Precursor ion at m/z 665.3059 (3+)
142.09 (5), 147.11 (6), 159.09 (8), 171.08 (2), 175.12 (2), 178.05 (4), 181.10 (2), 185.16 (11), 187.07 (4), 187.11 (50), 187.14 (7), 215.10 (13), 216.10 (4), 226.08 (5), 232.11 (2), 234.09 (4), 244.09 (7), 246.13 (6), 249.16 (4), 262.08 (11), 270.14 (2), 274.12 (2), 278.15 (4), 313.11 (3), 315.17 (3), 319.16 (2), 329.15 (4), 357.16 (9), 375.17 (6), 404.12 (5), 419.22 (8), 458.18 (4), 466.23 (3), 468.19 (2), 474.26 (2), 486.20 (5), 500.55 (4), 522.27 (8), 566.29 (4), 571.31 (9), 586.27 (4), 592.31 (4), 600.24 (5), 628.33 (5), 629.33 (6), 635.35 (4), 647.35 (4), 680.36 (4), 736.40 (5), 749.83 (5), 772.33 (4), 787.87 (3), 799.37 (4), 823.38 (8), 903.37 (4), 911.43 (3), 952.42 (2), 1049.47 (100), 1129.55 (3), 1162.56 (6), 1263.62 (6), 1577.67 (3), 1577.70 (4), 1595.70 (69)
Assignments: 147.11 is y(1), 278.15 is y(2), 592.31 is y(5), 823.38 is y(7), 952.42 is y(8), 1049.47 is y(9), 1162.56 is y(10), 1263.62 is y(11), 215.10 is b(2), 329.15 is b(3), 187.11 is a(2), 315.17 is KGE internal, 357.16 is C(cam)LT-18 internal, 375.17 is C(cam)LT internal, 404.12 is NEC(cam) internal, 586.27 is PEAC(cam)K internal
Ranking:
1) DVNEC(cam)LTIPEAC(cam)KGEMK (high, 99%)
Modified residues: carbamidomethylation on C5 and carbamidomethylation on C12 | Formula: C81H136N22O30S3 | Calculated mass: 1992.8955 Da | Mass error: +0.2 ppm | Cleavages seen: 10 of 16 | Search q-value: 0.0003 | Source protein: EGF-containing fibulin-like extracellular matrix protein 2 (EFEMP2, O95967) | Taxon: Homo sapiens | Measured neutral mass: 1992.896 Da

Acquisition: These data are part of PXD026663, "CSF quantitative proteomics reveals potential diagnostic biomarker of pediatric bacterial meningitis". Biological source: Homo sapiens. Conditions of this sample: material: cerebrospinal fluid. Enzyme: trypsin. Instrument of acquisition: Q Exactive. The peak lists were processed by MaxQuant, which moves fragments of known charge to their 1+ m/z.